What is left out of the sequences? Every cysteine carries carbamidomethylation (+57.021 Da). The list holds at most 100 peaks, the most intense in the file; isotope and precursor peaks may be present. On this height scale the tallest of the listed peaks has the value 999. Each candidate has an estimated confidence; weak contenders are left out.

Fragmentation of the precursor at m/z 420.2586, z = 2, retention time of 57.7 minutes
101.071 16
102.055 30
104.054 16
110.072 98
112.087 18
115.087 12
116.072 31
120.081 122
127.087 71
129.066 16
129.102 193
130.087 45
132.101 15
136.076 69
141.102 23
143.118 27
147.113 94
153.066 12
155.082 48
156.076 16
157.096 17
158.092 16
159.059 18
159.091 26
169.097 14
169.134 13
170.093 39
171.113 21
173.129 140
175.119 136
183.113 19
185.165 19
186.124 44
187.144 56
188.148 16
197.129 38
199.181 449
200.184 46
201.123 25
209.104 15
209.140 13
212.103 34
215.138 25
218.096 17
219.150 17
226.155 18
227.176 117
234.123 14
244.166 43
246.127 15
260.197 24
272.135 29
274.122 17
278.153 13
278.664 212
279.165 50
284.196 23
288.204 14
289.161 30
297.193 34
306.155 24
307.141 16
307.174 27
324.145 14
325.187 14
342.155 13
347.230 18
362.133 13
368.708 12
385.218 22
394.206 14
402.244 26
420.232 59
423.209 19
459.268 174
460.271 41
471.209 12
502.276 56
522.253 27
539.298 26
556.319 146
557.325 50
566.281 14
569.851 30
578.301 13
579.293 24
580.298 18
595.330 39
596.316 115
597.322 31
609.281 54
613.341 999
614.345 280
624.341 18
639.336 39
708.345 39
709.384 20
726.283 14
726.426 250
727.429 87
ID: ILGPGLNR
Est. probability: 99%
Elemental formula: C37H66N12O10; Theoretical neutral mass: 838.5025 Da; Precursor error: +0.2 ppm; Cleavages seen: 7 of 7; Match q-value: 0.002; Precursor neutral mass: 838.503 Da; Order taken from the database: none
Explained peaks:
mz,ion
112.087,imm(R-NH3)
127.087,internal GP-CO
143.118,internal LG-CO
155.082,internal GP
158.092,y1-NH3
171.113,internal LG
175.119,y1
199.181,a2
200.184,a2 M+1
212.103,internal GPG
227.176,b2
272.135,y2-NH3
278.664,y5(2+)
279.165,y5(2+) M+1
284.196,b3
289.161,y2
307.174,y6(2+)
325.187,internal LGPG
385.218,y3-NH3
402.244,y3
459.268,y4
460.271,y4 M+1
539.298,y5-NH3
556.319,y5
557.325,y5 M+1
596.316,y6-NH3
597.322,y6-NH3 M+1
613.341,y6
614.345,y6 M+1
726.426,y7
727.429,y7 M+1

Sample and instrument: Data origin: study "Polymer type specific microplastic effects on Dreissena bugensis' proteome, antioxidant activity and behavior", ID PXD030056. The sample was taken from Dreissena rostriformis bugensis. Experimental condition: material: digestive gland. The sample was digested using trypsin. Tandem mass spectra were obtained on Q Exactive HF-X.